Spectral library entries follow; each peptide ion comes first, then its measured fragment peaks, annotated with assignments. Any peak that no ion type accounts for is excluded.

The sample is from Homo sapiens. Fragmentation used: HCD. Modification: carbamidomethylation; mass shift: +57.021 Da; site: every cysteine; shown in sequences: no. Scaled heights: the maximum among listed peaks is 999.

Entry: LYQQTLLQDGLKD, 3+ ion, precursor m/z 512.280
(658.309,999) <y6-NH3+>,
(262.141,899) <y2+>,
(136.076,886) <imm(Y)>,
(547.274,825) <y5+>,
(788.420,682) <y7+>,
(432.248,678) <y4+>,
(249.161,624) <a2+>,
(634.322,507) <b5+>,
(616.313,476) <b5-H2O+>,
(277.155,319) <b2+>,
(405.215,309) <b3+>,
(729.394,299) <b6-H2O+>,
(675.333,298) <y6+>,
(657.324,250) <y6-H2O+>,
(340.162,234) <internal QQT-H2O>,
(286.141,217) <internal DGL>,
(533.274,215) <b4+>,
(420.191,190) <internal YQQ>,
(134.045,181) <y1+>,
(301.115,158) <internal QDG>,
(414.202,155) <internal LQDG>,
(329.164,80) <y6-H2O++>,
(358.176,76) <internal QQT>
Certainty: strong

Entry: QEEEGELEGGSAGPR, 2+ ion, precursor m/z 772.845
(763.839,999) <precursor-H2O++>,
(601.306,819) <y7+>,
(730.348,697) <y8+>,
(843.432,638) <y9+>,
(1029.498,557) <y11+>,
(241.082,341) <b2-NH3+>,
(1287.582,324) <y13+>,
(1158.541,279) <y12+>,
(370.124,213) <b3-NH3+>,
(258.109,190) <b2+>,
(259.092,155) <internal EE>,
(240.098,154) <b2-H2O+>,
(499.168,153) <b4-NH3+>,
(329.193,151) <y3+>,
(972.473,150) <y10+>,
(316.114,139) <internal EEG>,
(556.189,134) <b5-NH3+>,
(298.103,134) <internal EEG-H2O>,
(544.283,129) <y6+>,
(685.234,115) <b6-NH3+>,
(230.114,107) <a2+>,
(369.140,105) <b3-H2O+>,
(387.151,102) <b3+>,
(498.185,102) <b4-H2O+>,
(712.339,67) <y8-H2O+>,
(187.071,62) <internal EG>,
(487.264,60) <y5+>,
(684.251,59) <b6-H2O+>,
(400.231,57) <y4+>,
(1140.531,50) <y12-H2O+>,
(272.171,50) <y2+>,
(300.155,45) <internal GEL>,
(1269.575,42) <y13-H2O+>,
(1011.489,37) <y11-H2O+>,
(129.066,34) <internal AG>,
(555.206,34) <b5-H2O+>,
(516.193,32) <b4+>,
(445.157,31) <internal EEEG>,
(1012.473,19) <y11-NH3+>,
(255.145,18) <y2-NH3+>,
(798.323,18) <b7-NH3+>,
(797.328,18) <b7-H2O+>,
(312.166,18) <y3-NH3+>,
(175.119,17) <y1+>,
(954.465,16) <y10-H2O+>,
(702.255,15) <b6+>,
(243.132,13) <internal EL>,
(169.061,12) <internal EG-H2O>,
(429.200,12) <internal EGEL>,
(573.211,11) <b5+>
Certainty: very strong